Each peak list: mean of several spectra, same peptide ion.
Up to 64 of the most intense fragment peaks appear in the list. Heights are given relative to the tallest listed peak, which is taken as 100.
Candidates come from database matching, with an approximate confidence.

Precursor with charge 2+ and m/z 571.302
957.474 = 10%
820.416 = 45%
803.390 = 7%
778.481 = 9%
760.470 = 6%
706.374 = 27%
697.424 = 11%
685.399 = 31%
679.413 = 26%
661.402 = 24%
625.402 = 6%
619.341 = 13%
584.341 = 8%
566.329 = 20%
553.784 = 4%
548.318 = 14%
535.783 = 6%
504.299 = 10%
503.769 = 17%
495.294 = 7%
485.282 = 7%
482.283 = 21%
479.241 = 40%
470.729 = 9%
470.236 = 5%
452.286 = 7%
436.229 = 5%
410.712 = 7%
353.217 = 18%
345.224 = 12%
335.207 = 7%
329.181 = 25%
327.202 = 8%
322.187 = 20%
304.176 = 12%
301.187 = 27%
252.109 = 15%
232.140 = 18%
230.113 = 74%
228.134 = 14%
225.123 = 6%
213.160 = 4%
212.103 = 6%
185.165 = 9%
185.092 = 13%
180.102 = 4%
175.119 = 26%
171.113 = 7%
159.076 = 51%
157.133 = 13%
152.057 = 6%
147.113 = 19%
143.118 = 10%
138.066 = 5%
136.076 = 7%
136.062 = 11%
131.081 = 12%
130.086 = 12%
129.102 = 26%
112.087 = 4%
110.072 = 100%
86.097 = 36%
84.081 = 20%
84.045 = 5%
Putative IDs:
* ALHNSHHIGR (0.99)
Cleavages seen: 9 of 9; Source protein: Hydroxycarboxylate dehydrogenase B (hcxB, P30178); Protein positions: 114-123; Residues the ladder does not order: none
Peaks accounted for:
175.119 y1 +R
232.140 y2 +G
345.224 y3 +I
482.283 y4 +H
619.341 y5 +H
706.374 y6 +S
820.416 y7 +N
410.712 y7 2+
957.474 y8 +H
479.241 y8 2+
535.783 y9 2+ +L
322.187 b3 +ALH
436.229 b4 +N
803.390 y7-NH3
470.236 y8-H2O 2+
470.729 y8-NH3 2+
304.176 b3-H2O
157.133 a2
143.118 internal IG-CO
171.113 internal IG
252.109 internal HN
86.097 immonium L/I
110.072 immonium H
112.087 immonium R-NH3

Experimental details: Organism: Escherichia coli. The method of fragmentation was HCD.